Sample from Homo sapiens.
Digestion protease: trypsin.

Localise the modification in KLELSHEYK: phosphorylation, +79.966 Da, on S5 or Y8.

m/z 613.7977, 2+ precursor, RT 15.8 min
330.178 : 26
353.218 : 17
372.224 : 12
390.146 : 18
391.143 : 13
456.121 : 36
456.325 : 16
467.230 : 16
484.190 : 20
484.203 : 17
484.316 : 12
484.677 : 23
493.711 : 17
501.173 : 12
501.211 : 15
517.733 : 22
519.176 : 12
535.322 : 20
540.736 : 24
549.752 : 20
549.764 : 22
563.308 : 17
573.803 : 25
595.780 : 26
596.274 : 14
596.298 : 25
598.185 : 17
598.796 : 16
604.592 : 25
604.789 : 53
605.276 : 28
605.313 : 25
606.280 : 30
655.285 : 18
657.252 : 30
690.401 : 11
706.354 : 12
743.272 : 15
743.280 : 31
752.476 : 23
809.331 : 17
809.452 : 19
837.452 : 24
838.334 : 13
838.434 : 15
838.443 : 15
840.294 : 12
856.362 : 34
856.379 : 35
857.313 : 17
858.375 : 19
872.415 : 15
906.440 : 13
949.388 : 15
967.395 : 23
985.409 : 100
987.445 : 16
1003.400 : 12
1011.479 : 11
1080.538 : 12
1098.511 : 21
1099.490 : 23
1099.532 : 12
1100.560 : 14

The site turns out to be Y8: KLELSHEY(ph)K. The assignment to Y8 agrees with y2 at 390.146 and b7 at 837.452, while the assignment to S5 does not.

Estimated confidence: 0.99
Fragment assignments:
353.22: b3-H2O
390.15: y2
467.23: internal ELSH
484.20: y7-H2O²⁺
484.32: b4
501.17: y3-H2O
540.74: b8²⁺
549.75: y8²⁺
604.79: prec-H2O²⁺
605.28: prec-NH3²⁺
690.40: b6-H2O
743.28: y5
809.45: a7
837.45: b7
856.36: y6
967.40: y7-H2O
985.41: y7
1098.51: y8